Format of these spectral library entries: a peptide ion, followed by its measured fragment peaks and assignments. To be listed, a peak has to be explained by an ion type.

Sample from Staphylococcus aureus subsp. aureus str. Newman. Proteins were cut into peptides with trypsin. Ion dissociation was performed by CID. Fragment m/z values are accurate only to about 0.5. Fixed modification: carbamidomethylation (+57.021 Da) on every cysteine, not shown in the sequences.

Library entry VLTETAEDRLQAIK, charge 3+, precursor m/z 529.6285
185.22 54 a2
213.12 65 b2
422.40 58 y7++
486.83 31 y8++
490.74 94 y13-H2O+++
522.62 22 y9++
572.86 73 y10++
637.54 61 y11++
687.98 999 y12++
726.40 26 b7-H2O
735.48 88 y13-H2O++
Confidence: 99%

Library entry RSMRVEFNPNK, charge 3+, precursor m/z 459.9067
310.28 119 y5++
316.15 92 b5++
357.28 190 b3-H2O
371.25 112 b6-H2O++
380.18 480 b6++
444.75 94 b7-H2O++
472.36 195 y4
473.30 29 y4 M+1
616.47 48 b10++
619.36 999 y5
630.47 32 b5
730.44 112 y6-H2O
759.45 216 b6
Confidence: 98%